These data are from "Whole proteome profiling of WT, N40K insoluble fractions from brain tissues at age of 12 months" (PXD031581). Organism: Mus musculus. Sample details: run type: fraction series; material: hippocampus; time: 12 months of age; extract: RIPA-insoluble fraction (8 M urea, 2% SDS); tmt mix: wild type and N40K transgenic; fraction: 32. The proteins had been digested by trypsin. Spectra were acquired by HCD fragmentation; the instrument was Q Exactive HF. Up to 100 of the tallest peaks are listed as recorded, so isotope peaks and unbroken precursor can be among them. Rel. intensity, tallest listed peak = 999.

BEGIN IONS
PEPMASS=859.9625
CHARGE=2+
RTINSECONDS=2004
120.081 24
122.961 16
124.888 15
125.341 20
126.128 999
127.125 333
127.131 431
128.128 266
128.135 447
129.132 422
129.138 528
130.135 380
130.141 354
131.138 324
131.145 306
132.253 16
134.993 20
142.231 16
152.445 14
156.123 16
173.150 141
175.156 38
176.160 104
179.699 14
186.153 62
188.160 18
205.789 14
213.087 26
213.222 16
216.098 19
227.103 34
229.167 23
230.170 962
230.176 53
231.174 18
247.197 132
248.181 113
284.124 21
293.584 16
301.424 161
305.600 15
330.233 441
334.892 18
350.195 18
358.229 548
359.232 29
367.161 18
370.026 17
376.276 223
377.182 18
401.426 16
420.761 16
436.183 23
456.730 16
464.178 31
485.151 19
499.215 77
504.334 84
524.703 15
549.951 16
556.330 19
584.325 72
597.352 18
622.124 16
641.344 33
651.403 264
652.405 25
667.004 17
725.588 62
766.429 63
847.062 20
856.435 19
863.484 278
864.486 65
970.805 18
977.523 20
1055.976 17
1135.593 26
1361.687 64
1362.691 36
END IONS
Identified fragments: 376.28 = y1, 504.33 = y2, 651.40 = y3, 766.43 = y4, 863.48 = y5, 977.52 = y6, 1135.59 = y8, 1361.69 = y10, 358.23 = b1, 584.33 = b3, 641.34 = b4, 856.44 = b6, 330.23 = a1, 556.33 = a3, 213.09 = internal PD, 216.10 = internal TN, 227.10 = internal PE, 284.12 = internal PEG, 499.22 = internal PEGTN, 120.08 = imm F, 230.17 = intact tag, 126.13 = tag reporter, 127.13 = tag reporter, 127.13 = tag reporter, 128.13 = tag reporter, 128.14 = tag reporter, 129.13 = tag reporter, 129.14 = tag reporter, 130.14 = tag reporter, 130.14 = tag reporter, 131.14 = tag reporter, 131.15 = tag reporter, 231.17 = intact tag isotope, 359.23 = b1 isotope, 652.41 = y3 isotope, 864.49 = y5 isotope, 1362.69 = y10 isotope
Proposed peptide: [+229.1629]-QPEGTNPDFQK[+229.1629] 99%
Error: +3.7 ppm | Backbone bonds with an ion: 9 of 10 | Organism: Mus musculus | Residues the ladder does not order: P2-E3